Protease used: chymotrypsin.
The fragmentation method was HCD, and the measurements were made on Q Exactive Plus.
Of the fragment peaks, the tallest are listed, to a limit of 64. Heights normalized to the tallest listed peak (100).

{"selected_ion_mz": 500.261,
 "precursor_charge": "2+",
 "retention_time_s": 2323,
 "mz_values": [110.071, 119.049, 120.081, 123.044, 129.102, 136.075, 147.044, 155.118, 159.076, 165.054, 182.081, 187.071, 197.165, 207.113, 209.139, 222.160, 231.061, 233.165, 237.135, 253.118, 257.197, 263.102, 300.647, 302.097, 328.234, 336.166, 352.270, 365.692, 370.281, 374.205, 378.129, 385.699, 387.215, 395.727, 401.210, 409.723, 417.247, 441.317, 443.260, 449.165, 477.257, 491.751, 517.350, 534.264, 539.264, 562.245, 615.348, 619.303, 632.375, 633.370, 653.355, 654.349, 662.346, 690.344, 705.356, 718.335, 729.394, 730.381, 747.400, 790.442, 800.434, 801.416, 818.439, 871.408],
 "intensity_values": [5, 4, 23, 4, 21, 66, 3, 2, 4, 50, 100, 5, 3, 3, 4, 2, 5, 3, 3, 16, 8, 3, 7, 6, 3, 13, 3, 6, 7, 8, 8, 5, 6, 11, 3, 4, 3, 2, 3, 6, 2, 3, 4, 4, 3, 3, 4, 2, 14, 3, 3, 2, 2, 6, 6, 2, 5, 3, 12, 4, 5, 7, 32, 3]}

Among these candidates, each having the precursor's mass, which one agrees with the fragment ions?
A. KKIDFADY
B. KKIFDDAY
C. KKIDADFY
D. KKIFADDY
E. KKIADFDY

Answer: B (KKIFDDAY). Matched b and y ions stand at 7 for A, 10 for B, 6 for C, 7 for D and 7 for E.

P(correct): 99%
Explained peaks: immonium F = 120.081 | immonium Y = 136.075 | int DA-CO = 159.076 | y1 = 182.081 | int DA = 187.071 | int DD = 231.061 | y2 = 253.118 | b2 = 257.197 | int FD = 263.102 | int DDA = 302.097 | b3-H2O = 352.270 | b6-NH3²⁺ = 365.692 | b3 = 370.281 | b6²⁺ = 374.205 | int FDD = 378.129 | b7-NH3²⁺ = 401.210 | b7²⁺ = 409.723 | int FDDA = 449.165 | p-NH3²⁺ = 491.751 | b4 = 517.350 | b5-NH3 = 615.348 | b5 = 632.375 | b6-H2O = 729.394 | b6-NH3 = 730.381 | b6 = 747.400 | a7 = 790.442 | b7-H2O = 800.434 | b7-NH3 = 801.416 | b7 = 818.439